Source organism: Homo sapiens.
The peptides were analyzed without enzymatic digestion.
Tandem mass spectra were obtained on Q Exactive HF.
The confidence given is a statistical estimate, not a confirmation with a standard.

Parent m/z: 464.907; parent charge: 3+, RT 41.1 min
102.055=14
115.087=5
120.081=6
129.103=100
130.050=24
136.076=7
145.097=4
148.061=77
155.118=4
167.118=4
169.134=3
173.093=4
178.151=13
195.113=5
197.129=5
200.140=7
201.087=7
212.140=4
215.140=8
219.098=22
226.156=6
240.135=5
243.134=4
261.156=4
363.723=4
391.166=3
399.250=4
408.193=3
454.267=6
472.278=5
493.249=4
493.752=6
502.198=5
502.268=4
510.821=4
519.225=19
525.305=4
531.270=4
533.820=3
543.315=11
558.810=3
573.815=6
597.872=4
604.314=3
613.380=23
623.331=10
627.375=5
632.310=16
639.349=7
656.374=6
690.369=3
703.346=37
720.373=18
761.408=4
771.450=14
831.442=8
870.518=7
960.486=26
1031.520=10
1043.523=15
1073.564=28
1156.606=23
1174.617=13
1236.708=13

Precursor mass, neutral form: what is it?
1391.699 Da. Working: subtract the proton mass 1.00728 from the m/z, then multiply by 3.

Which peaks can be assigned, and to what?
148.061 = y(1) +E, 219.098 = y(2) +A, 690.369 = y(6), 761.408 = y(7) +A, 391.166 = b(3) +KM[Oxidation]D, 519.225 = b(4) +Q, 632.310 = b(5) +L, 703.346 = b(6) +A, 831.442 = b(7) +K, 960.486 = b(8) +E, 1073.564 = b(9) +L, 1174.617 = b(10) +T, 623.331 = b(11)++ +A, 130.050 = y(1)-H2O, 201.087 = y(2)-H2O, 212.140 = b(2)-CH4SO, 502.198 = b(4)-NH3, 639.349 = b(6)-CH4SO, 1156.606 = b(10)-H2O, 604.314 = a(5), 145.097 = internal TA-CO, 173.093 = internal TA, 197.129 = internal LT-H2O, 200.140 = internal AK, 215.140 = internal LT, 243.134 = internal EL, 472.278 = internal KELT, 102.055 = Imm-E

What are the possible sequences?
KM[Oxidation]DQLAKELTAE (confident, 99%)